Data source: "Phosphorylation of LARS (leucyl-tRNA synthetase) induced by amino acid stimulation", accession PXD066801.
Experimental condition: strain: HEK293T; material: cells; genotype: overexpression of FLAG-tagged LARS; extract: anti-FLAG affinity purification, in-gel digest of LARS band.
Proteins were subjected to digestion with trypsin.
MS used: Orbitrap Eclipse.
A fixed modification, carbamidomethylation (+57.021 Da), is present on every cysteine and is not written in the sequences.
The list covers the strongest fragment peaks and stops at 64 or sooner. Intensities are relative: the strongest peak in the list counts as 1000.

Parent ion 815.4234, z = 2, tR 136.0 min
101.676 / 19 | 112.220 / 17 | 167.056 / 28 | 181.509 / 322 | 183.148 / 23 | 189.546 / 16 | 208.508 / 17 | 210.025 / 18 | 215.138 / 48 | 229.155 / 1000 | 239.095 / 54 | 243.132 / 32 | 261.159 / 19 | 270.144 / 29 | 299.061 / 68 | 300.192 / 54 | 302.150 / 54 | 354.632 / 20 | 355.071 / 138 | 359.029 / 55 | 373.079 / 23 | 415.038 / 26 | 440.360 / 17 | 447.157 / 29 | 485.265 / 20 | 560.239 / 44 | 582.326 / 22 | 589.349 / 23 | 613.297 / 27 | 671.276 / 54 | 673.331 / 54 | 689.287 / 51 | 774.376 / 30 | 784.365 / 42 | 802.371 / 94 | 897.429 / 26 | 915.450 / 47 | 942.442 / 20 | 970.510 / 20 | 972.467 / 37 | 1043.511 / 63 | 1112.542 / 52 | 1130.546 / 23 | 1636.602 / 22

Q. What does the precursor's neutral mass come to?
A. That works out to 1628.832 Da: (m/z − 1.00728) × 2.

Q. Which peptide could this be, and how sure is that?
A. ELMGEEILGASLSAPL
Confidence in the match: 0.99
Other possibilities: -

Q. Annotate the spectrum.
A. y2+ (229.155); b7+ (802.371); b10+ (1043.511); y3+ (300.192); b6-H2O+ (671.276); b11-H2O+ (1112.542); b6+ (689.287); a2+ (215.138); b8+ (915.450); b5+ (560.239); b7-H2O+ (784.365); b9+ (972.467); b2+ (243.132); a7+ (774.376); MGEE internal (447.157); b8-H2O+ (897.429); b11+ (1130.546); EEIL internal (485.265)

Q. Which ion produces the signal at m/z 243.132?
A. Ion b2+ is the peak at m/z 243.132: the first 2 residues (EL), charge 1+.

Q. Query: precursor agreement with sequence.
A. The calculated m/z is 815.4238, so the error is -0.5 ppm.